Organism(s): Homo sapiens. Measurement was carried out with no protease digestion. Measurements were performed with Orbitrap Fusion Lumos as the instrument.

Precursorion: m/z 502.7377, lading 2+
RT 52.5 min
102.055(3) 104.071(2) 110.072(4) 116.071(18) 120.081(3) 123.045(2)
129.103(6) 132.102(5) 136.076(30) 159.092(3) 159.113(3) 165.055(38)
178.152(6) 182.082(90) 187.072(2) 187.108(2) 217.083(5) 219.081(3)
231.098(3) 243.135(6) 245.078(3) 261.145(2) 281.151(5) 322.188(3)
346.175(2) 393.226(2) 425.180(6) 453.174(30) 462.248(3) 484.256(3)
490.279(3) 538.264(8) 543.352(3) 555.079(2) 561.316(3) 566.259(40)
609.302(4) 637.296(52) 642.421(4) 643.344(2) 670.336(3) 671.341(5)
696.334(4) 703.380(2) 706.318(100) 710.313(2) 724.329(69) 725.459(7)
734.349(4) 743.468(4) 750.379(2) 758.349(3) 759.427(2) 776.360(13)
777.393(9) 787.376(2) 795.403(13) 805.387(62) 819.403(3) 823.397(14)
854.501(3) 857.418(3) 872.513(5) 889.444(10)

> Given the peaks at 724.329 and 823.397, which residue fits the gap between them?
The difference is 99.068, which corresponds to valine (V), residue mass 99.068.

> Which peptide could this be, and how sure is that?
DEAHLASVY (0.99)

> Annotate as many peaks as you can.
E immonium = 102.055, H immonium = 110.072, Y immonium = 136.076, int(SV-28) = 159.113, y1 = 182.082, int(SV) = 187.108, a2 = 217.083, b2 = 245.078, y2 = 281.151, int(AHL) = 322.188, int(AHLA) = 393.226, a4 = 425.180, b4 = 453.174, a5 = 538.264, b5 = 566.259, a6 = 609.302, b6 = 637.296, a7 = 696.334, b7-18 = 706.318, b7 = 724.329, a8 = 795.403, b8-18 = 805.387, b8 = 823.397, y8 = 889.444